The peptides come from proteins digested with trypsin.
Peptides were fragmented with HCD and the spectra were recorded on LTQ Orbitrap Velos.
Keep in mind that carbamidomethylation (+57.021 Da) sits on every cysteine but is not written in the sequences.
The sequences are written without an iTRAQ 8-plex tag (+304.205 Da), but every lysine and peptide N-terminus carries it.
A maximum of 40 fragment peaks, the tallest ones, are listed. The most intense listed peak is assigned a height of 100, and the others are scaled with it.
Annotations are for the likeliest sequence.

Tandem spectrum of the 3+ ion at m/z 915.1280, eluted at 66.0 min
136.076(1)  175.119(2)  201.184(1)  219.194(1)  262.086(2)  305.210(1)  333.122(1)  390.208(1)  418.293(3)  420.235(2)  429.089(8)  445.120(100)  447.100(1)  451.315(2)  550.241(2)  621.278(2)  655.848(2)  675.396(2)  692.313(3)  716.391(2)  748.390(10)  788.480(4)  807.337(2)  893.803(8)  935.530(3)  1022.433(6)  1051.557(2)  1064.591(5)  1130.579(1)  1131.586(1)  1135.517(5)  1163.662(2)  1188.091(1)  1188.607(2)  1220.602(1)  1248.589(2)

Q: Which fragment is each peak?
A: 175.119 y1 +R; 390.208 y3 +SQ; 550.241 y4 +C; 621.278 y5 +A; 692.313 y6 +A; 807.337 y7 +D; 1022.433 y9 +SQ; 1135.517 y10 +L; 1248.589 y11 +I; 418.293 b1 +I; 675.396 b3 +EQ; 788.480 b4 +L; 935.530 b5 +F; 1064.591 b6 +E; 1163.662 b7 +V; 893.803 precursor-CH4SO+++; 333.122 internal M[+15.9949]NA; 305.210 intact tag

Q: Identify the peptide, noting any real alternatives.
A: IEQLFEVM[+15.9949]NAILSQDAACSQR - 0.99

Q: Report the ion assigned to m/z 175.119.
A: You are looking at y1 at m/z 175.119, which corresponds to the last residue (R), charge 1+.

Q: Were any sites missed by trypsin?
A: No, none.

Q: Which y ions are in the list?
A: y1, y3, y4, y5, y6, y7, y9, y10 and y11.